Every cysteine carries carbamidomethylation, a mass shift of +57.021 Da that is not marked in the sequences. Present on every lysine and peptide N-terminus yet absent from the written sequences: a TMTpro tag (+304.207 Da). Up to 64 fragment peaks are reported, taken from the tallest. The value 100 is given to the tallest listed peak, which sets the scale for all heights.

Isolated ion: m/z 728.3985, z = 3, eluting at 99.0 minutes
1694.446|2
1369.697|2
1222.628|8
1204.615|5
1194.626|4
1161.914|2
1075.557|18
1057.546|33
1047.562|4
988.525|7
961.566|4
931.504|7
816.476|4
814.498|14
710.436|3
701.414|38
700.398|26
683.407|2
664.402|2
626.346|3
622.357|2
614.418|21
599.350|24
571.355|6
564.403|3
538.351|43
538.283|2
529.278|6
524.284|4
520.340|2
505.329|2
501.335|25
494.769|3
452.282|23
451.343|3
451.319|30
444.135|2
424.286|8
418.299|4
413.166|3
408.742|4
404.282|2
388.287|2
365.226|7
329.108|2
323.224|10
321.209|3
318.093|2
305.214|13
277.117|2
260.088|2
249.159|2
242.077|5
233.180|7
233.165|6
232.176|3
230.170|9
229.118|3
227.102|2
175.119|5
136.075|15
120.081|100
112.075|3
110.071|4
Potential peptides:
1. PVLDSDGSFFLYSK (0.99)
Mods: only the fixed ones | Molecular formula: C90[13C]14H157N17[15N]4O29 | Calculated mass: 2182.1807 Da | Cleavages seen: 11 of 13 | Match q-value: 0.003 | Residues whose order the peaks leave open: P1-V2, D4-S5
Explained peaks: 451.319 y1, 538.351 y2, 701.414 y3, 814.498 y4, 961.566 y5, 501.335 b2, 614.418 b3, 816.476 b5, 931.504 b6, 988.525 b7, 1075.557 b8, 1222.628 b9, 1369.697 b10, 520.340 y2-H2O, 683.407 y3-H2O, 1057.546 b8-H2O, 1204.615 b9-H2O, 1047.562 a8, 1194.626 a9, 229.118 int LD, 242.077 int SDG-H2O, 260.088 int SDG, 318.093 int DSD, 120.081 immonium F, 136.075 immonium Y, 305.214 intact tag

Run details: The sample comes from Homo sapiens. The proteins had been digested by trypsin. Instrument = Orbitrap Exploris 480; fragmentation = HCD.